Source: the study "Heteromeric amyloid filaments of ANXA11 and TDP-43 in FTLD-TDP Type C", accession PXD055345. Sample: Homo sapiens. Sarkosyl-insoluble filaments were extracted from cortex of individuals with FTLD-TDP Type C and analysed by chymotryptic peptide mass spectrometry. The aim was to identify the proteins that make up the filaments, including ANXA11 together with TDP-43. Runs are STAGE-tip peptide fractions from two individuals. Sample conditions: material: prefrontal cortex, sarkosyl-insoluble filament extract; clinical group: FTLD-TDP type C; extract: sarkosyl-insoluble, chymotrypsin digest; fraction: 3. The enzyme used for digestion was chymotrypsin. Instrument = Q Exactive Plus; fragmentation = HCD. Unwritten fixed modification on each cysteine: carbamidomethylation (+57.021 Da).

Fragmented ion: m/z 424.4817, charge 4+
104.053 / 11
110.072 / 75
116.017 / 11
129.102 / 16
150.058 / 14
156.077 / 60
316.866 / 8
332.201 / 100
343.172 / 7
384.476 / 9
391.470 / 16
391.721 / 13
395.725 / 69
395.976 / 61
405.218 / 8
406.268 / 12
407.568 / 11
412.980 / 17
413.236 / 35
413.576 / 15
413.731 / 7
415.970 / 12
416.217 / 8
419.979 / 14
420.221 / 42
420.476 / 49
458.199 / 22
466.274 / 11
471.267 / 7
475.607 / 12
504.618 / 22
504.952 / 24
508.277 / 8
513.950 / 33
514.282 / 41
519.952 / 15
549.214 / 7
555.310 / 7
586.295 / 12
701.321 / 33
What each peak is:
m/z 156.077: y1 +H
m/z 332.201: y8^3
m/z 555.310: y9^2 +D
m/z 395.725: y13^4
m/z 343.172: b3 +DAR
m/z 458.199: b4 +D
m/z 586.295: b5 +K
m/z 701.321: b6 +D
m/z 405.218: b10^3
m/z 471.267: b12^3 +VV
m/z 513.950: b13^3 +Q
m/z 419.979: prec-H2O^4
m/z 420.221: prec-NH3^4
m/z 110.072: imm H
m/z 395.976: y13^4 13C
m/z 514.282: b13^3 13C
Proposed peptides:
- DARDKDSIRRVVQH (prob. 99%)
Modifications: none; Molecular formula: C69H119N27O23; Mass error: +0.3 ppm; Intensity explained: 62%; Cleavages seen: 8 of 13; From protein: NADH dehydrogenase [ubiquinone] 1 alpha subcomplex subunit 9, mitochondrial (NDUFA9, Q16795); Residues: 109-122; Taxon: Homo sapiens; Precursor neutral mass: 1693.898 Da; Cleavage: one end was not made by the enzyme; Stretches of unproven order: A2-R3, S7-R10